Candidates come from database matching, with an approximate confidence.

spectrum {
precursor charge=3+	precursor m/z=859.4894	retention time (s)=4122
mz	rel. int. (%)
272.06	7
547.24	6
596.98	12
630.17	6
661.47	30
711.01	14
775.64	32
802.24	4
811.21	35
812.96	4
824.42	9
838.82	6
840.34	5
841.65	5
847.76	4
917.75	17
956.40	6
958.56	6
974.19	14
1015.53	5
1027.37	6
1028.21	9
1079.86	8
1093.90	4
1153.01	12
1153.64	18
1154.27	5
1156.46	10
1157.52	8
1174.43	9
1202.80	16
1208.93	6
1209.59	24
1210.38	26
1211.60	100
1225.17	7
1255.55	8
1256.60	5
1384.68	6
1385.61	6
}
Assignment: (tmtpro)-NIEK(tmtpro)VEVEAVNITQEPR (confidence 0.99)
PTMs: a TMTpro tag on the N-terminus and a TMTpro tag on K4
Calculated mass: 2575.4467 Da
Precursor mass error: -0.1 ppm
Cleavages seen: 10 of 16
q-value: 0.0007
Source protein: Titin (TTN, Q8WZ42)
Position in protein: 4104-4120
Precursor neutral mass: 2575.446 Da
Stretches of unproven order: N1-E3, V10-N11, T13-E15, P16-R17
Explained peaks: y2 at 272.06 | b4 2+ at 547.24 | b5 2+ at 596.98 | y5 at 630.17 | b6 2+ at 661.47 | b7 2+ at 711.01 | b8 2+ at 775.64 | b9 2+ at 811.21 | y7-NH3 at 840.34 | b11 2+ at 917.75 | y8 at 956.40 | y14 2+ at 958.56 | b12 2+ at 974.19 | b13-H2O 2+ at 1015.53 | y9 at 1027.37 | y16 2+ or b14-H2O 2+ at 1079.86 | b15 2+ at 1153.64 | y10 at 1156.46 | y10 iso1 at 1157.52 | y11 at 1255.55 | y11 iso1 at 1256.60 | y12 at 1384.68 | y12 iso1 at 1385.61

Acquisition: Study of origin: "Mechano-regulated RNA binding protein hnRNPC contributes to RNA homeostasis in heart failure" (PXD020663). The origin of the sample is Homo sapiens. Proteins were cut into peptides with trypsin. Spectra were recorded on Orbitrap Fusion Lumos using CID fragmentation. Fragment tolerance: 0.5 m/z.